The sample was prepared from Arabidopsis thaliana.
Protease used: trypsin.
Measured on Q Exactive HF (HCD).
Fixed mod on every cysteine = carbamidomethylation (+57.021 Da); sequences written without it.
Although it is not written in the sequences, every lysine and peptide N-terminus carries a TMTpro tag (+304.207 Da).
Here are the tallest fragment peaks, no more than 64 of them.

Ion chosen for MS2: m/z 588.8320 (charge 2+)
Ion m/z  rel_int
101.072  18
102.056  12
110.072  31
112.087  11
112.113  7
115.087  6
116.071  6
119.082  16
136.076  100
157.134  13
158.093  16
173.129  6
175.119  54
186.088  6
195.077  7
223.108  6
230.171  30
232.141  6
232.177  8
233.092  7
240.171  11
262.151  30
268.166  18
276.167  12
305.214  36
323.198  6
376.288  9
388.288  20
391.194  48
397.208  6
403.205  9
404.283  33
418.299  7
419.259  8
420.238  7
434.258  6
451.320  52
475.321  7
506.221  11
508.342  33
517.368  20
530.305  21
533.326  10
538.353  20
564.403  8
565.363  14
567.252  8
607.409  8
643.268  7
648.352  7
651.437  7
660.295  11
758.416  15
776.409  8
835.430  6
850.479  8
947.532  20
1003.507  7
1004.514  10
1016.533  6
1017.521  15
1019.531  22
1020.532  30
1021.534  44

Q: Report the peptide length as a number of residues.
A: 8 residues.

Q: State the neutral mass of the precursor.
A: Taking the proton mass 1.00728 off the m/z and then multiplying by 2 gives 1175.649 Da.

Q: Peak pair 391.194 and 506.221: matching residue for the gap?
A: Here the gap is 115.027, a match for asparagine (N) with deamidation with its residue mass of 115.027.

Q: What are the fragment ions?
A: 175.119 (y1 +R); 262.151 (y2 +S); 391.194 (y3 +E); 506.221 (y4 +N(deam)); 660.295 (y6 +PG); 404.283 (b1 +V); 517.368 (b2 +I); 158.093 (y1-NH3); 643.268 (y6-NH3); 376.288 (a1); 268.166 (int. IPG); 102.056 (immonium E); 112.087 (immonium R-NH3); 305.214 (whole tag)

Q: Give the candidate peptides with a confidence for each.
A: VIPGN(deam)ESR
Match probability: 0.99

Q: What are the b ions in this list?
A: b1 and b2.

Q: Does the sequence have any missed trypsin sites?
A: No site was missed.

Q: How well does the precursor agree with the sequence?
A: Theory gives m/z 588.8308; the error is then +2.0 ppm.

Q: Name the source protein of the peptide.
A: Ribonuclease J (RNJ, Q84W56), residues 437 to 444 (shared; other genes: 1).